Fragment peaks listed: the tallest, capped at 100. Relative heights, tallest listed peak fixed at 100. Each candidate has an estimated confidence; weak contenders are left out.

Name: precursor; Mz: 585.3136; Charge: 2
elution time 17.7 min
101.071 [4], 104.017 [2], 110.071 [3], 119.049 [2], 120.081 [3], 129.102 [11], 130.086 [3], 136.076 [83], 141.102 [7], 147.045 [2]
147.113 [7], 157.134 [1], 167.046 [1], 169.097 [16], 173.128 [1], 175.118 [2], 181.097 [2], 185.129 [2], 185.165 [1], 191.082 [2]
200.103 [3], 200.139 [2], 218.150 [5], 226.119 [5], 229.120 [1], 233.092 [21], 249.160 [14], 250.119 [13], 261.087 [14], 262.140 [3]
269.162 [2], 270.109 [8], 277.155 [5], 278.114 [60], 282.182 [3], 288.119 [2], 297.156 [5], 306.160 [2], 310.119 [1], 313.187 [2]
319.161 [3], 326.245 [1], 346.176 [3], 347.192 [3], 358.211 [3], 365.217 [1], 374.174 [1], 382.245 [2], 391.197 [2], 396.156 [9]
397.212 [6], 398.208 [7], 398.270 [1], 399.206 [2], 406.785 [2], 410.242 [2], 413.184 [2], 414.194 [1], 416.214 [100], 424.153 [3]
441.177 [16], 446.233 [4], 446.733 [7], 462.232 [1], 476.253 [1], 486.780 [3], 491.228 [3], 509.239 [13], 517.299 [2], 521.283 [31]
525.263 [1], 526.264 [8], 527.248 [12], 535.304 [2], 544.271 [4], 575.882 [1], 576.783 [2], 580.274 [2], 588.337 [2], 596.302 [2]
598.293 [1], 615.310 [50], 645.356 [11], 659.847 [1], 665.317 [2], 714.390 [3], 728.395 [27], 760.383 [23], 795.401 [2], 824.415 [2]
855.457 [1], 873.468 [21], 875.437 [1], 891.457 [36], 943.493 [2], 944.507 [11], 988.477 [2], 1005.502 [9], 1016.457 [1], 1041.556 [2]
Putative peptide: GAPAIDGAAVEAK, probability 99%
PTMs: none
Formula: C50H84N14O18
Theoretical neutral mass: 1168.6088 Da
Error: +3.3 ppm
Bonds covered: 10 of 12
Species: Cellulophaga lytica
Stretches of unproven order: G1-A2, A9-V10
Annotation: 147.113 (y1) | 218.150 (y2) | 347.192 (y3) | 517.299 (y5) | 588.337 (y6) | 645.356 (y7) | 760.383 (y8) | 873.468 (y9) | 944.507 (y10) | 1041.556 (y11) | 521.283 (y11²⁺) | 226.119 (b3) | 297.156 (b4) | 410.242 (b5) | 525.263 (b6) | 129.102 (y1-H2O) | 130.086 (y1-NH3) | 200.139 (y2-H2O) | 855.457 (y9-H2O) | 1005.502 (b12-H2O) | 101.071 (a2) | 269.162 (a4) | 382.245 (a5)

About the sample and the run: Species in the dataset: Cellulophaga lytica and Pseudosulfitobacter pseudonitzschiae. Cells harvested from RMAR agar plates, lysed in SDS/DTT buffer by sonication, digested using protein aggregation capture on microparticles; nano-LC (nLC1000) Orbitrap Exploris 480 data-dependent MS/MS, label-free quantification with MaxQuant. Conditions of this sample: material: cells from agar colonies; medium: RMAR agar (1.2% agar). Digested with trypsin. The mass spectrometer used was Orbitrap Exploris 480, with HCD as the fragmentation method.